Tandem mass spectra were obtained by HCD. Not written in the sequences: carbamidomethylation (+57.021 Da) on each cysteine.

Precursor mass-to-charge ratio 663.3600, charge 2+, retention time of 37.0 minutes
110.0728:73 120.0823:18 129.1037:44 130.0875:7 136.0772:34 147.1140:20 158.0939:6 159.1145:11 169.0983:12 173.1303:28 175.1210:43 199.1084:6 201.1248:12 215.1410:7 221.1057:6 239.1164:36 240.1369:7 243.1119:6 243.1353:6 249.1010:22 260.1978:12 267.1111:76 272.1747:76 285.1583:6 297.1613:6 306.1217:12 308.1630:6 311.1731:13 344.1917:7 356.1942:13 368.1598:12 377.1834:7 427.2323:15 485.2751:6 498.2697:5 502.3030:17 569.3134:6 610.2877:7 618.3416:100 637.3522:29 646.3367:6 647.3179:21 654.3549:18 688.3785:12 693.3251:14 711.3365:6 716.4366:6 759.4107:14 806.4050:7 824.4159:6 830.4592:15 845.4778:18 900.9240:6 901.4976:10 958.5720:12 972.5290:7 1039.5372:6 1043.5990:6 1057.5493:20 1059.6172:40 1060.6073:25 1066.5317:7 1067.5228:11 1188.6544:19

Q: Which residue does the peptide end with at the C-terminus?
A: K, lysine.

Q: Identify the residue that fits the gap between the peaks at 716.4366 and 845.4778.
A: The distance between the peaks is 129.0412, which fits the residue mass of glutamate (E), 129.0426.

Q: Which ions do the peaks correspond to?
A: 147.1140 [y(1) +K], 260.1978 [y(2) +L], 502.3030 [y(4) +NQ], 716.4366 [y(6) +TI], 845.4778 [y(7) +E], 958.5720 [y(8) +I], 1059.6172 [y(9) +T], 1188.6544 [y(10) +E], 267.1111 [b(2) +HE], 368.1598 [b(3) +T], 610.2877 [b(5) +IE], 711.3365 [b(6) +T], 824.4159 [b(7) +I], 1066.5317 [b(9) +NQ], 129.1037 [y(1)-H2O], 130.0875 [y(1)-NH3], 485.2751 [y(4)-NH3], 249.1010 [b(2)-H2O], 693.3251 [b(6)-H2O], 806.4050 [b(7)-H2O], 239.1164 [a(2)], 654.3549 [parent-H2O++], 356.1942 [internal-INQ], 110.0728 [imm H]

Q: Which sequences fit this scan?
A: HETIETINQLK
Confidence in the match: high, 99%

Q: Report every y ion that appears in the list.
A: y1, y2, y4, y6, y7, y8, y9 and y10.

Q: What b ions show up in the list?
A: b2, b3, b5, b6, b7 and b9.